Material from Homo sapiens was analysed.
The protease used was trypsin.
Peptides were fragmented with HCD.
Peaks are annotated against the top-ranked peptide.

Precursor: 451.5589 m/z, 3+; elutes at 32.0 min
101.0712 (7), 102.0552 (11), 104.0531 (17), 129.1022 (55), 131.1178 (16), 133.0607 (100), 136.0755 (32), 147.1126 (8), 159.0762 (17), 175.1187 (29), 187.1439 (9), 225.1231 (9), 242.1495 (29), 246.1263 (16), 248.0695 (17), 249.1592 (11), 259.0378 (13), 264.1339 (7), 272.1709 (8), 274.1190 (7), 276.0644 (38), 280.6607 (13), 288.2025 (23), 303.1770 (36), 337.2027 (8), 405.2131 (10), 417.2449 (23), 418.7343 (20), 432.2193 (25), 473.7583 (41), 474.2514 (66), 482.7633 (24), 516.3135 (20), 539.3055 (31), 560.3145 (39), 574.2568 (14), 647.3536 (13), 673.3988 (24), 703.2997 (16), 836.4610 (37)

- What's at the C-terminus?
  R (arginine).

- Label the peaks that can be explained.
  175.12 → y1 +R
303.18 → y2 +Q
432.22 → y3 +E
560.31 → y4 +K
280.66 → y4²⁺
673.40 → y5 +I
337.20 → y5²⁺
836.46 → y6 +Y
418.73 → y6²⁺
482.76 → y7²⁺ +Q
539.31 → y8²⁺ +I
276.06 → b2 +DC(+57.02)
473.76 → y7-H2O²⁺
474.25 → y7-NH3²⁺
248.07 → a2
242.15 → int IQ
246.13 → int C(+57.02)I-CO
274.12 → int C(+57.02)I
405.21 → int IQY
101.07 → imm. Q
102.06 → imm. E
136.08 → imm. Y

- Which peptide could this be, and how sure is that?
  DC(+57.02)IQYIKEQR (firm)

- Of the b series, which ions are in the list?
  b2.

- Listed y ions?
  y1, y2, y3, y4, y5, y6, y7 and y8.

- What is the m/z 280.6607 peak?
  The signal at m/z 280.6607 corresponds to y4²⁺, namely the last 4 residues (KEQR), charge 2+.

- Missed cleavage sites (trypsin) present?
  Number missed: 1, directly after K7.